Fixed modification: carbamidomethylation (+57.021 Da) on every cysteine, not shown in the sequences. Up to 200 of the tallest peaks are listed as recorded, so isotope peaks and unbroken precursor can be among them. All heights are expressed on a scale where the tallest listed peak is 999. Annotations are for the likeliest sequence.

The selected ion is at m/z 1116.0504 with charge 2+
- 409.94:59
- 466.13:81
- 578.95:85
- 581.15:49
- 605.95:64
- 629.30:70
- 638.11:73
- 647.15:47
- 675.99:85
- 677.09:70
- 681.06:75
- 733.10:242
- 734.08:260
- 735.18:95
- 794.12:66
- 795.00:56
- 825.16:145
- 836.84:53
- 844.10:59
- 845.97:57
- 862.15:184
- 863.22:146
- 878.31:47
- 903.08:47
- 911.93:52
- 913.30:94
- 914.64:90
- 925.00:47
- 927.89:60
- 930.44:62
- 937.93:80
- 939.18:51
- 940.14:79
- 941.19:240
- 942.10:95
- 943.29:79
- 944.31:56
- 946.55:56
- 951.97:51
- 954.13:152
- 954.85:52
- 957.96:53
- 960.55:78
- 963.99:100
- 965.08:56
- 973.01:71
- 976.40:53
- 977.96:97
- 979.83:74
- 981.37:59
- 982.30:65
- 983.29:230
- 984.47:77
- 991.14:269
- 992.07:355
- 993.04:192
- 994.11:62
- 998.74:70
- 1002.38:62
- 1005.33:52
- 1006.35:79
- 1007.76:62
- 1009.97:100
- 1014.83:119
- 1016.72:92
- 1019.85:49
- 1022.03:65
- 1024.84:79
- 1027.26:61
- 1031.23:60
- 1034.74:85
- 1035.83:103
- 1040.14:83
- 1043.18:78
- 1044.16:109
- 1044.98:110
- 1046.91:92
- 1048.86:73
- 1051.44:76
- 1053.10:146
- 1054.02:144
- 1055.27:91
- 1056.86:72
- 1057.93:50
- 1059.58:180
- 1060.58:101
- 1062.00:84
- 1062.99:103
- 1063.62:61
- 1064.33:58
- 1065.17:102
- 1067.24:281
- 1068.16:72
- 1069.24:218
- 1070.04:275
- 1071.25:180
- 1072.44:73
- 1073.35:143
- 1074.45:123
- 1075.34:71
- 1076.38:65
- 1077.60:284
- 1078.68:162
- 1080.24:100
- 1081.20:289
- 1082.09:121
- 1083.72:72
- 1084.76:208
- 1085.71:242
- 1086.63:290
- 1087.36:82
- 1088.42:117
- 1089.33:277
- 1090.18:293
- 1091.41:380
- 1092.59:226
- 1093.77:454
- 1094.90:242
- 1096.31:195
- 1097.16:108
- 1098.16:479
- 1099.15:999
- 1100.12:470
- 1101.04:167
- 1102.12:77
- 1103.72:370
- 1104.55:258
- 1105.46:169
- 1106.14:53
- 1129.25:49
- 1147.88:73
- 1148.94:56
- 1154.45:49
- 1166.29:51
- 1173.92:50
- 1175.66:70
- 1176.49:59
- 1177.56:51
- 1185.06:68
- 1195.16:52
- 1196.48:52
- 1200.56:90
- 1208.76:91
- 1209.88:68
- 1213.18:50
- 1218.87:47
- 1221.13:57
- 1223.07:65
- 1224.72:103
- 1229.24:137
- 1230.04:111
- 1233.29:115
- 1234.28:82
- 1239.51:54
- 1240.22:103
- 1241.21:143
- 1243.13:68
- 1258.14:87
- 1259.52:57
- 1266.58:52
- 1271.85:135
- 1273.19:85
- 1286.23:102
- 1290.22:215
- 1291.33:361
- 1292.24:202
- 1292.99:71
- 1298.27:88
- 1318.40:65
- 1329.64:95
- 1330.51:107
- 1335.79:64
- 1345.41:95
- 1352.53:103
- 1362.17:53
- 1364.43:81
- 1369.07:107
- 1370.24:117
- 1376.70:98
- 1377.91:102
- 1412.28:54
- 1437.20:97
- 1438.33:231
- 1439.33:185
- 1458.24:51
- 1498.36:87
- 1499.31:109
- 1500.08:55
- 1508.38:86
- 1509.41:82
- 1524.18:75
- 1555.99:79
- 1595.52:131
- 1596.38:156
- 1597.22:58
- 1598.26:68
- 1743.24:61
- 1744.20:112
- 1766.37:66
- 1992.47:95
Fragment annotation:
y4	466.13
y5	578.95
y6	675.99
y7	733.10
b7	794.12
y8-H2O	844.10
y8	862.15
a8	913.30
b8	941.19
b8 iso1	942.10
y9	991.14
y19^2	1059.58
y11	1233.29
y11 iso1	1234.28
b11	1240.22
y12	1290.22
b13	1498.36
y14	1508.38
y14 iso1	1509.41
y15	1595.52
y15 iso1	1596.38
Assignment: LLDFFSAFGEIEEGPLGFDK [highly likely]
PTMs: none
Calculated monoisotopic mass: 2230.0834 Da
Share of listed intensity explained: 12%
Bonds covered: 12 of 19
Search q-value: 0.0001
Order not shown by the fragments: L2-F5, E10-I11, G17-K20

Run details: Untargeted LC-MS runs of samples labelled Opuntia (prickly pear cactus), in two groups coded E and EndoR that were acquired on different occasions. Cleavage enzyme: trypsin. Fragmentation was carried out by CID. Low-resolution MS/MS; allow 0.5 m/z on fragment masses.